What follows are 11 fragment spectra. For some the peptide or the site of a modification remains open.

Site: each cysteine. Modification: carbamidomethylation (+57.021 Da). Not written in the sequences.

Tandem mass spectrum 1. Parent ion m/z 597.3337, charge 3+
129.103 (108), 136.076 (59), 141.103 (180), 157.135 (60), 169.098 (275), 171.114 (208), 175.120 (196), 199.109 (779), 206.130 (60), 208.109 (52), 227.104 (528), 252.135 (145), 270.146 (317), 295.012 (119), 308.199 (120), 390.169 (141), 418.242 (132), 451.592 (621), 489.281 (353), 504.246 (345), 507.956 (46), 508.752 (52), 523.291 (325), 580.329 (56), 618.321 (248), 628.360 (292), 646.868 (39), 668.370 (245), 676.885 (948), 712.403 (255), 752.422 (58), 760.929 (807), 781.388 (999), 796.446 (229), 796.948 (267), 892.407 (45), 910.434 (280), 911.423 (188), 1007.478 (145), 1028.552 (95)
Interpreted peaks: y1 175.12, y10++ 523.29, y12++ 628.36, y13++ 676.89, y14++ 712.40, y15++ 760.93, y16++ 796.45, b2 199.11, b3 270.15, y6-H2O 580.33, y10-NH3 1028.55, y13-NH3++ 668.37, y15-NH3++ 752.42, b3-H2O 252.14, a2 171.11, int. PA-CO 141.10, int. PA 169.10, int. PPL 308.20, y16++ M+1 796.95
Peptide: TPAPAPPLPGHRPPGTAR
Probability: 90%
Could also be: none found
Error: +2.5 ppm
Matched intensity: 56%
Backbone bonds with an ion: 7 of 17
From protein: Fibroblast growth factor receptor-like 1 (FGFRL1, Q8N441)
Position in protein: 407-424
Organism: Homo sapiens

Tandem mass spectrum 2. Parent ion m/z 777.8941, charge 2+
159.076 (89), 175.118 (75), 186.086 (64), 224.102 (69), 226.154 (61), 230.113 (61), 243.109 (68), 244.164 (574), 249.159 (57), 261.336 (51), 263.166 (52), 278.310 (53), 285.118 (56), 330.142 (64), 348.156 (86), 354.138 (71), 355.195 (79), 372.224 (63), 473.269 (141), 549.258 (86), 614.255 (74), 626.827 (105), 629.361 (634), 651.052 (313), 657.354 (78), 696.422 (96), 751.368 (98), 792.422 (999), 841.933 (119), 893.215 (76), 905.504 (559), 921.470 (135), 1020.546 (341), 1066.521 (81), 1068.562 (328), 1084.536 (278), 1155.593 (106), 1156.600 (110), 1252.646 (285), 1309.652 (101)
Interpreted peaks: y2 244.16, y3 372.22, y4 473.27, y6 629.36, y7 792.42, y8 905.50, y9 1068.56, y10 1155.59, y11 1252.65, y11++ 626.83, y12 1309.65, b2 159.08, y2-H2O 226.15, y3-NH3 355.20, b4-H2O 285.12, int. TQ 230.11, int. PSY-H2O 330.14, int. PSY 348.16, y10 M+1 1156.60
Peptide: TGSGPSYLYGVTQPK
Probability: 99%
Could also be: none found
Error: +0.7 ppm
Matched intensity: 66%
Backbone bonds with an ion: 11 of 14

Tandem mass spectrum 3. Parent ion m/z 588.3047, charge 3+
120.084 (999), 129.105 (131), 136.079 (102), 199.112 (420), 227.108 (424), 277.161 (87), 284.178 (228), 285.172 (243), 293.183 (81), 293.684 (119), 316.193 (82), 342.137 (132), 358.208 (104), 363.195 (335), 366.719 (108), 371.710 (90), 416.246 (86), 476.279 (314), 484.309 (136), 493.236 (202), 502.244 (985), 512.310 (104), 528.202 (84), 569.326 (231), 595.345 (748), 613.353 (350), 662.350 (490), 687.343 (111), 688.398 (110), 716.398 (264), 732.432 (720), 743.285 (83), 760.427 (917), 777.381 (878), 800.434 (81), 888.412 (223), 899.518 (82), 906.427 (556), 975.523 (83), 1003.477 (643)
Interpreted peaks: y4 476.28, y9 1003.48, y8-H2O 888.41, y9-H2O++ 493.24, immonium F 120.08
Peptide: KRNLTFPEDGELSEK
Probability: 60%
Could also be: none found

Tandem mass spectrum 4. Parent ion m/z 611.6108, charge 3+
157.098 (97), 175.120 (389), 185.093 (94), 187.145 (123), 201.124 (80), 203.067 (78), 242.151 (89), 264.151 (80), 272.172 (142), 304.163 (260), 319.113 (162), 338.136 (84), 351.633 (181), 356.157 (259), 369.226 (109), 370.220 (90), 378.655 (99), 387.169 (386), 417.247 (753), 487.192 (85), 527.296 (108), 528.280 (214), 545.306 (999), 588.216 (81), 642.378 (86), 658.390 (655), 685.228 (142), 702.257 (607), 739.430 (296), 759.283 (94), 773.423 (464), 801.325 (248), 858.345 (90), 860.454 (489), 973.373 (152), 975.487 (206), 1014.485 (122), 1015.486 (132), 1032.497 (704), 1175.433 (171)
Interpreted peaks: y1 175.12, y2 304.16, y3 417.25, y4 545.31, y5 658.39, y6 773.42, y7 860.45, y8 975.49, y9 1032.50, b7 801.33, b8 858.35, b9 973.37, b9++ 487.19, b11 1175.43, b11++ 588.22, y4-H2O 527.30, y4-NH3 528.28, y4-H2O++ 264.15, y9-H2O 1014.49, y9-NH3 1015.49, int. DS 203.07, int. LQ 242.15
Peptide: [+43.0058]-DPTGSYHGDSDLQLER
Probability: 99%
Could also be: none found
Error: +7.2 ppm
Matched intensity: 68%
Backbone bonds with an ion: 9 of 15

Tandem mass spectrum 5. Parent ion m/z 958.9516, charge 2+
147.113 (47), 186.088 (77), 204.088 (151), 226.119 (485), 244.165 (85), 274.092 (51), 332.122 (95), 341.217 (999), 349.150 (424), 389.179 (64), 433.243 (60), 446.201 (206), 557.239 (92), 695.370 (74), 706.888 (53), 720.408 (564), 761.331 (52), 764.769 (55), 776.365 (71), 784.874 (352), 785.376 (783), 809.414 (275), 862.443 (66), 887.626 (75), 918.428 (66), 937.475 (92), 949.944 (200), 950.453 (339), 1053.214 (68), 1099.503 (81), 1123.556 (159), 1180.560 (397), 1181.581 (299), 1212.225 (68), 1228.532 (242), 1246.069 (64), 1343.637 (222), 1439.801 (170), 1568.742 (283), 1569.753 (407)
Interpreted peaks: y1 147.11, y2 244.17, y3 341.22, y6 695.37, y8 809.41, y9 937.48, y10 1123.56, y11 1180.56, y12 1343.64, y14 1568.74, y14++ 784.87, b2 186.09, b3 349.15, b4 446.20, y14-NH3++ 776.37, b3-NH3 332.12, b5-NH3 557.24, precursor-H2O++ 949.94, int. PQ 226.12, int. YPQ 389.18, precursor-H2O++ M+1 950.45, y14 M+1 1569.75
Peptide: QGYPQYGWQGGPQEPPK
Probability: 99%
Could also be: none found
Error: +1.7 ppm
Matched intensity: 65%
Backbone bonds with an ion: 12 of 16
From protein: Cysteine-rich and transmembrane domain-containing protein 1 (CYSTM1, Q9H1C7)
Position in protein: 44-60
Organism: Homo sapiens

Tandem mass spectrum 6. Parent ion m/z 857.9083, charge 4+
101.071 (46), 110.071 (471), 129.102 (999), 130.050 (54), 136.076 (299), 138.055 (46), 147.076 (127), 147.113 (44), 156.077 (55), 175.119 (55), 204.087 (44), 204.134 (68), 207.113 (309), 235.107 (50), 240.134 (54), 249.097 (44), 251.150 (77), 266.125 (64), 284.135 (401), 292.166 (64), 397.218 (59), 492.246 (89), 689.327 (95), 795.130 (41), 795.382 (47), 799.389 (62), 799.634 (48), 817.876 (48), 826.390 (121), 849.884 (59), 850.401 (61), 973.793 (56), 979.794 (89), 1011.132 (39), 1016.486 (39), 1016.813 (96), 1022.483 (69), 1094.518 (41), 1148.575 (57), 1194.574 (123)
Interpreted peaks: y1 147.08, y2 284.14, y3 397.22, y12++ 689.33, y26+++ 1022.48, b2 235.11, b4 492.25, b7 850.40, b18++ 1094.52, b26+++ 1011.13, y1-NH3 130.05, y2-H2O 266.13, y4-NH3++ 240.13, a2 207.11, int. LH 251.15, int. YK 292.17, immonium Q 101.07, immonium H 110.07, immonium Y 136.08
Peptide: AYKETQETQERDTLNKDHGNDKESNVLHQ via the M+1 peak
Probability: 90%
Could also be: none found
Matched intensity: 52%
Backbone bonds with an ion: 9 of 28
From protein: Translation initiation factor IF-3, mitochondrial (MTIF3, Q9H2K0)
Position in protein: 250-278
Organism: Homo sapiens

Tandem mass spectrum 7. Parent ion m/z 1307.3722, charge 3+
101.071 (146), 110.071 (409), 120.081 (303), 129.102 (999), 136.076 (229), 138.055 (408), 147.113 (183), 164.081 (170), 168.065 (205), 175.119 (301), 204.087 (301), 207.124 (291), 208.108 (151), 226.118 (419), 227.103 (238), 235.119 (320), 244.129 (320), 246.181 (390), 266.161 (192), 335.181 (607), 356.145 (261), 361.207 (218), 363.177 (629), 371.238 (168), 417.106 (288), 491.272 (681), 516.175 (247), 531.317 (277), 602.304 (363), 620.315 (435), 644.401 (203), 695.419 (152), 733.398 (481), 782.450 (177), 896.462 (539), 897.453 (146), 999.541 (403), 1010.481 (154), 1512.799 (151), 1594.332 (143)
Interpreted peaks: y2 246.18, y3 361.21, y5 531.32, y5++ 266.16, y6 644.40, y9 999.54, b3 226.12, b4 363.18, b5 491.27, b6 620.32, b7 733.40, b8 896.46, b3-H2O 208.11, b6-H2O 602.30, a2 101.07, a4 335.18, int. PH-CO 207.12, int. PE 227.10, int. PH 235.12, int. DK 244.13, int. PEE 356.15, immonium H 110.07, immonium Y 136.08
Peptide: AGPHKEIYPYVIQELRPTLNELGISTPEELGLDKV via the M+1 peak
Probability: 50%
Could also be: AGPHKEIYPYVIQELRPTLN[+0.9840]ELGISTPEELGLDKV, probability 20%; AGPHKEIYPYVIQ[+0.9840]ELRPTLNELGISTPEELGLDKV, probability 15%
From protein: Cytochrome c oxidase subunit 5A, mitochondrial (COX5A, P20674)
Position in protein: 116-150
Organism: Homo sapiens

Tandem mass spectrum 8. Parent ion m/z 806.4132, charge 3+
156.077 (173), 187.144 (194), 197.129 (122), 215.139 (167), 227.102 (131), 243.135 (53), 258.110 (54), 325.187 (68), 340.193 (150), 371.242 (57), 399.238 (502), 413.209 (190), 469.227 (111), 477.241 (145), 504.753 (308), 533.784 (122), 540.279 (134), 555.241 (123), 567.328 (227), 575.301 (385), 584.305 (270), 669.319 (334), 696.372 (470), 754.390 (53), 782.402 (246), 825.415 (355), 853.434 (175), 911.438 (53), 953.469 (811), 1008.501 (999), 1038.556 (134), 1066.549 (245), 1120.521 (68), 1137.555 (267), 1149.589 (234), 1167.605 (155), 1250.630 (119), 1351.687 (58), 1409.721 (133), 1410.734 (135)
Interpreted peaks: y1 156.08, y3 340.19, y5 540.28, y6 669.32, y7 782.40, y8 911.44, y9 1008.50, y9++ 504.75, y10 1137.56, y11 1250.63, y12 1351.69, b3 399.24, b5 567.33, b6 696.37, b7 825.42, b7++ 413.21, b8 953.47, b8++ 477.24, b9 1066.55, b9++ 533.78, b10 1167.61, b10++ 584.31, b12 1409.72, b10-H2O 1149.59, b10-H2O++ 575.30, a3 371.24, a9 1038.56, int. IT-CO 187.14, int. IT-H2O 197.13, int. IT 215.14, int. EP 227.10, int. EI 243.14, int. EQ 258.11, int. LEPE 469.23, int. PAEEQ 555.24, b12 M+1 1410.73
Peptide: REIPAEEQITLEPELEEALAH
Probability: 99%
Could also be: none found
Error: +2.3 ppm
Matched intensity: 96%
Backbone bonds with an ion: 15 of 20
From protein: Tropomodulin-4 (TMOD4, Q9NZQ9)
Position in protein: 102-122
Organism: Homo sapiens

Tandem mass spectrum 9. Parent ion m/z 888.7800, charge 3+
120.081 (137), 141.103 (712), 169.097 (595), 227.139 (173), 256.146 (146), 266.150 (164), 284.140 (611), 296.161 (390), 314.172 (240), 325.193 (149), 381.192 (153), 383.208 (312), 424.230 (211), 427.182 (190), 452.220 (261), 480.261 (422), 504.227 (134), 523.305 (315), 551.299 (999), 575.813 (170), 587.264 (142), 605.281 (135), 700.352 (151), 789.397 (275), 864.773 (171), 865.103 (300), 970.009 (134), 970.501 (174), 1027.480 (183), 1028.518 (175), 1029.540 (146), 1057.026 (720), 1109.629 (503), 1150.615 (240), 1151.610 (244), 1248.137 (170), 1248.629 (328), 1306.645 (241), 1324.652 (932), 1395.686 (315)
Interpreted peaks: y23++ 1248.63, y24+++ 865.10, b2 169.10, b3 266.15, b5 551.30, a2 141.10, a5 523.31, int. PPW 381.19, int. PWV 383.21, int. PPWV 480.26, int. PAMGF 504.23, immonium F 120.08
Peptide: APPWVPAMGFTLAPSLGCFVGSRFV
Probability: 45%
Could also be: none found

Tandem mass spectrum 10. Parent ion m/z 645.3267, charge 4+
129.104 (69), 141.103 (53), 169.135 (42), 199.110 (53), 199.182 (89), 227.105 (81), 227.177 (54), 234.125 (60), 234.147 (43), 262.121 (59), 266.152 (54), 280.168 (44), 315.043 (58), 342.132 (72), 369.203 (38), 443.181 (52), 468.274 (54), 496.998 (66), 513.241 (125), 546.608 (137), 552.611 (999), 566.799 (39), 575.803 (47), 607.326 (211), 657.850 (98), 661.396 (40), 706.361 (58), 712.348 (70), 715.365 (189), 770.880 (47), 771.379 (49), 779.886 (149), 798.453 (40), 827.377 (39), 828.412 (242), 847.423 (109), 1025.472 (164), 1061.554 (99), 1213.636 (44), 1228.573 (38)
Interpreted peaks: y2 234.15, y6 661.40, y7 798.45, y11 1213.64, y11++ 607.33, y12++ 657.85, y13++ 715.37, y14++ 779.89, y15++ 828.41, y15+++ 552.61, y1-H2O 129.10, y13-H2O++ 706.36, y14-H2O++ 770.88, y14-NH3++ 771.38, int. TP 199.11, int. PE 227.11, int. PED 342.13, int. PEDT 443.18
Peptide: [+42.0106]-GSTQTRHIPEDTPNGFHLQSVSK
Probability: 90%
Could also be: none found
Error: +7.9 ppm
Matched intensity: 62%
Backbone bonds with an ion: 8 of 22
From protein: Protein Aster-B (GRAMD1B, Q3KR37)
Position in protein: 600-622
Organism: Homo sapiens

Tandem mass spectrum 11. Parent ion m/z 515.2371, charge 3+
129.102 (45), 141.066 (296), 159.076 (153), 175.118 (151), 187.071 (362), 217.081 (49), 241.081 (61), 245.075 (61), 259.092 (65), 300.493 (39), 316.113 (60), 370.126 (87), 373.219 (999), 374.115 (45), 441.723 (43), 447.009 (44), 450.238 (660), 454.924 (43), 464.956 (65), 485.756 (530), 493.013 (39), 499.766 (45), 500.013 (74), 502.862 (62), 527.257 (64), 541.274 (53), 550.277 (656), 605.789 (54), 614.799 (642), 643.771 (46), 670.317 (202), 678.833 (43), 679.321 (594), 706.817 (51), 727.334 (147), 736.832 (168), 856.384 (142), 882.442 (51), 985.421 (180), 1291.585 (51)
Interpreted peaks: y1 175.12, y3 373.22, y8++ 450.24, y9++ 485.76, y10++ 550.28, y11++ 614.80, y12++ 679.32, y13++ 736.83, b2 187.07, b3 316.11, y8-NH3 882.44, y8-NH3++ 441.72, y10-H2O++ 541.27, y11-H2O++ 605.79, y12-H2O++ 670.32, a2 159.08, int. DE-CO 217.08, int. EE-H2O 241.08, int. DE 245.08, int. EE 259.09, int. PGTRD 527.26
Peptide: ADEEEAPGTRDPTR
Probability: 99%
Could also be: none found
Error: -1.0 ppm
Matched intensity: 79%
Backbone bonds with an ion: 8 of 13
From protein: Exosome complex component MTR3 (EXOSC6, Q5RKV6)
Position in protein: 22-35
Organism: Homo sapiens

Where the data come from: Organism: Homo sapiens. The data were collected using HCD fragmentation.